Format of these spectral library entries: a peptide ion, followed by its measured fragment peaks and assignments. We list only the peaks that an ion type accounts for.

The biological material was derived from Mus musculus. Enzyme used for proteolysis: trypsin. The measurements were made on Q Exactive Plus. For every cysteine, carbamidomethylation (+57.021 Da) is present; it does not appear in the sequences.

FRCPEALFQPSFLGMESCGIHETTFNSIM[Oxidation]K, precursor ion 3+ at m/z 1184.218
276.135 15 y2-H2O
287.149 7 b2-NH3
294.147 47 y2
304.174 4 b2
314.148 7 int. PSF-H2O
332.160 7 int. PSF
407.231 4 y3
430.264 4 y4-CH4SO
464.209 9 b3
494.262 11 y4
580.289 4 y10-CH4SO²⁺
608.305 9 y5
612.288 10 y10²⁺
690.307 13 b5
755.374 7 y6
761.330 14 b6
856.419 9 y7
874.422 34 b7
893.467 11 y8-CH4SO
957.465 12 y8
1021.492 35 b8
1086.508 11 y9
1121.555 10 a9
1149.548 100 b9
1159.571 14 y10-CH4SO
1162.872 8 p-CH4SO³⁺
1201.525 4 y21²⁺
1223.572 23 y10
1297.583 4 b22²⁺
1298.083 7 b22²⁺+i
1329.671 4 y12-CH4SO
1333.627 8 b11
1393.669 10 y12
1452.697 4 a12
1453.704 4 a12+i
1480.699 13 b12
1529.182 4 b26²⁺
1564.169 6 b27-NH3²⁺
1576.743 9 b13-NH3
1593.784 18 b13
1640.726 12 y14
1650.807 7 b14
1769.787 7 y15
1893.846 11 b16-NH3
1910.899 13 b16
1957.835 8 y17
2328.033 10 b20
Confidence in the match: almost certain, 99%

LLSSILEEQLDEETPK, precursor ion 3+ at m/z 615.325
129.102 65 y1-H2O
130.086 24 y1-NH3
147.112 38 y1
173.128 12 int. LS-CO
199.180 57 a2
201.123 23 int. LS
215.138 19 int. LE-CO
226.155 16 y2-H2O
227.175 29 b2
229.117 15 y4-NH3²⁺
243.134 12 int. LE
244.165 100 y2
270.144 22 int. LSS-H2O
288.155 11 int. LSS
345.213 11 y3
371.193 11 int. EQL
383.228 16 b4-H2O
401.236 12 b4
474.258 7 y4
496.312 13 b5-H2O
514.324 7 b5
585.287 12 y5-H2O
603.296 17 y5
700.314 11 y6-H2O
718.325 53 y6
831.407 34 y7
942.446 14 y8-NH3
959.464 11 y8
Confidence in the match: almost certain, 99%